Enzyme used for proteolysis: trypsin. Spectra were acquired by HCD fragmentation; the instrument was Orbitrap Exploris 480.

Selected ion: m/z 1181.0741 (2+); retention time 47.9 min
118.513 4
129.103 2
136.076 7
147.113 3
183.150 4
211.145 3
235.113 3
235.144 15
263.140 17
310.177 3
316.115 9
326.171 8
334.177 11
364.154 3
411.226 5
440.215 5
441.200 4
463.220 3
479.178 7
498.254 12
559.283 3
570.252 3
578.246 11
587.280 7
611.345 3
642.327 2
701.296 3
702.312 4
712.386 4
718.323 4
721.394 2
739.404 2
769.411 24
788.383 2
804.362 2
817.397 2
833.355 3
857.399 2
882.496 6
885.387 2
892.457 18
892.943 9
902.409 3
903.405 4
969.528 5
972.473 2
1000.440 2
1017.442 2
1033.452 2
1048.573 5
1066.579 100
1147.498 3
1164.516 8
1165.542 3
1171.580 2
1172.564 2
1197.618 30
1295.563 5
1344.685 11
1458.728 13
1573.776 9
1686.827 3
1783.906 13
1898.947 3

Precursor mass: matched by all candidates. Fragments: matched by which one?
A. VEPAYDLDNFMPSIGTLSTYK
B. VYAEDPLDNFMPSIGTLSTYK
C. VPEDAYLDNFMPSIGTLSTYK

Choice B (VYAEDPLDNFMPSIGTLSTYK).

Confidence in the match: almost certain
Annotated peaks:
129.103 y1-H2O
136.076 imm. Y
147.113 y1
183.150 internal PL-CO
211.145 internal PL
235.144 a2
263.140 b2
310.177 y2
316.115 internal AED
326.171 internal DPL
334.177 b3
364.154 internal YAE
411.226 y3
440.215 internal PLDN
441.200 internal DPLD
463.220 b4
479.178 internal YAED
498.254 y4
578.246 b5
587.280 internal PLDNF
611.345 y5
712.386 y6
718.323 internal PLDNFM
769.411 y7
788.383 b7
882.496 y8
885.387 b8-H2O
892.457 y16²⁺
903.405 b8
969.528 y9
1000.440 b9-NH3
1017.442 b9
1048.573 y10-H2O
1066.579 y10
1147.498 b10-NH3
1164.516 b10
1172.564 prec-NH3²⁺
1197.618 y11
1295.563 b11
1344.685 y12
1458.728 y13
1573.776 y14
1686.827 y15
1783.906 y16
1898.947 y17